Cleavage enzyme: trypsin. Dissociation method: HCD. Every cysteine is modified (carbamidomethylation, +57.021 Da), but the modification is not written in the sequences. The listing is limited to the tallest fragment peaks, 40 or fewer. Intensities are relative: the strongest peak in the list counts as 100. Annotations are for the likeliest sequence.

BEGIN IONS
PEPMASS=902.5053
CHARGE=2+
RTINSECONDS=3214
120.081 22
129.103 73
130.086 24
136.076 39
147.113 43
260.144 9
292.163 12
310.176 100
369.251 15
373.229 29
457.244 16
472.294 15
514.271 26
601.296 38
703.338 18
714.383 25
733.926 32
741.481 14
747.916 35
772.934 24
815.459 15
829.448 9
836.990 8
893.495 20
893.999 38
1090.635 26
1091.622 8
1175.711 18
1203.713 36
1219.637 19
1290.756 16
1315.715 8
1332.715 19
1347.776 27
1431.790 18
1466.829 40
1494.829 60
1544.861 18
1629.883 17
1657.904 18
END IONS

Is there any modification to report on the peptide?
No, none.

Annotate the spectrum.
y1 +K = 147.11; y2 +Y = 310.18; y3 +F = 457.24; y4 +G = 514.27; y5 +S = 601.30; y6 +L = 714.38; y9 +RWY = 1219.64; y10 +L = 1332.72; y11 +V = 1431.79; y12 +L = 1544.86; y12^2 = 772.93; y13^2 +K = 836.99; b2 +MK = 260.14; b3 +L = 373.23; b4 +V = 472.29; b6 +LR = 741.48; b8 +WY = 1090.64; b9 +L = 1203.71; b10 +S = 1290.76; b11 +G = 1347.78; b12 +F = 1494.83; b12^2 = 747.92; b13 +Y = 1657.90; b13^2 = 829.45; y1-18 = 129.10; y1-17 = 130.09; a9 = 1175.71; parent-18^2 = 893.50; parent-17^2 = 894.00; immonium F = 120.08; immonium Y = 136.08

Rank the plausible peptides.
MKLVLRWYLSGFYK
How sure: 99%
Other contenders: none close

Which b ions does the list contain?
b2, b3, b4, b6, b8, b9, b10, b11, b12 and b13.

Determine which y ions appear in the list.
y1, y2, y3, y4, y5, y6, y9, y10, y11, y12 and y13.

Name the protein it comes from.
Oxysterol-binding protein-related protein 5 (OSBPL5, Q9H0X9), residues 426 to 439.